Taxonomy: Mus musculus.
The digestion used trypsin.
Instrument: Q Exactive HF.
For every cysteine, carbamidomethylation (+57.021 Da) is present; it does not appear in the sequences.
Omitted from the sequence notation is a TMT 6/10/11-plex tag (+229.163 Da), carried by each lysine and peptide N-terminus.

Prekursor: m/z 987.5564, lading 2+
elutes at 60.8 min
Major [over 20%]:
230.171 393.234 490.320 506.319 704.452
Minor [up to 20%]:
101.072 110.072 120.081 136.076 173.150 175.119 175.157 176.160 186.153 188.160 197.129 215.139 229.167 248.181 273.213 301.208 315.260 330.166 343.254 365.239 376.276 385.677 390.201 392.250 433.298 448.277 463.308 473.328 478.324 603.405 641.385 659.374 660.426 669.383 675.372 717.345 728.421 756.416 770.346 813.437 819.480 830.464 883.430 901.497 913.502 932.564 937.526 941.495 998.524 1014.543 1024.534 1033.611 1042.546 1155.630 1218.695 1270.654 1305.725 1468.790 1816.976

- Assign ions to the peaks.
  376.276 y1, 433.298 y2, 490.320 y3, 603.405 y4, 704.452 y5, 819.480 y6, 932.564 y7, 1033.611 y8, 1218.695 y10, 1305.725 y11, 1468.790 y12, 393.234 b1, 506.319 b2, 669.383 b3, 756.416 b4, 813.437 b5, 941.495 b6, 1042.546 b7, 1155.630 b8, 1270.654 b9, 1024.534 b7-H2O, 365.239 a1, 478.324 a2, 641.385 a3, 728.421 a4, 913.502 a6, 1014.543 a7, 197.129 internal TL-H2O, 215.139 internal TL, 330.166 internal TLD, 101.072 Imm-Q, 136.076 Imm-Y, 230.171 tag ion

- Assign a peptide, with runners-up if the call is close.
  1. YLYSGQTLDTLGGK (prob. 0.99)

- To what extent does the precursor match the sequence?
  Error +5.4 ppm vs. calculated m/z 987.5510.

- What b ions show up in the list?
  b1, b2, b3, b4, b5, b6, b7, b8 and b9.